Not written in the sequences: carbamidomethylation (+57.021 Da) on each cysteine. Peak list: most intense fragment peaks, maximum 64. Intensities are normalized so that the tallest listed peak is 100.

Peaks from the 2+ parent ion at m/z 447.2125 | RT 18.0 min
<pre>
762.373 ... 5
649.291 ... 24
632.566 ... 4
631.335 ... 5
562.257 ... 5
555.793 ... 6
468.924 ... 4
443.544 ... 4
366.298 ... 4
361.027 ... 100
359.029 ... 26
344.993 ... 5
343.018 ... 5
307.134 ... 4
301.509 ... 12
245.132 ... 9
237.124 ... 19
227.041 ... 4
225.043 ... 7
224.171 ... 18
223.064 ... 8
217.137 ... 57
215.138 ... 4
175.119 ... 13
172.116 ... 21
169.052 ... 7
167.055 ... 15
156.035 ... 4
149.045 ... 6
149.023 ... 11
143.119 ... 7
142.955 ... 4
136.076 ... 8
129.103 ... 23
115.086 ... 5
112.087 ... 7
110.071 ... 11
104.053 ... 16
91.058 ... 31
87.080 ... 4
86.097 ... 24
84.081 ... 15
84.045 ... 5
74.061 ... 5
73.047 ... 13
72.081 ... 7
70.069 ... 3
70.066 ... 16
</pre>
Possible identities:
- MISDGTGGR (0.98)
Modifications: none
Molecular formula: C34H60N12O14S
Precursor error: +3.6 ppm
Cleavages seen: 4 of 8
Fragment ions: y1+ +R (175.119), y6+ (562.257), y7+ +S (649.291), y8+ +I (762.373), b2+ +MI (245.132), a2+ (217.137), imm(T) (74.061), imm(L/I) (86.097), imm(M) (104.053), imm(R-NH3) (112.087)

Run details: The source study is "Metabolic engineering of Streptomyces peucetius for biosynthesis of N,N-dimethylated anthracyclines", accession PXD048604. The sample was taken from Streptomyces peucetius subsp. caesius. The proteins were cleaved with trypsin. MS/MS on Q Exactive HF, fragmentation by HCD.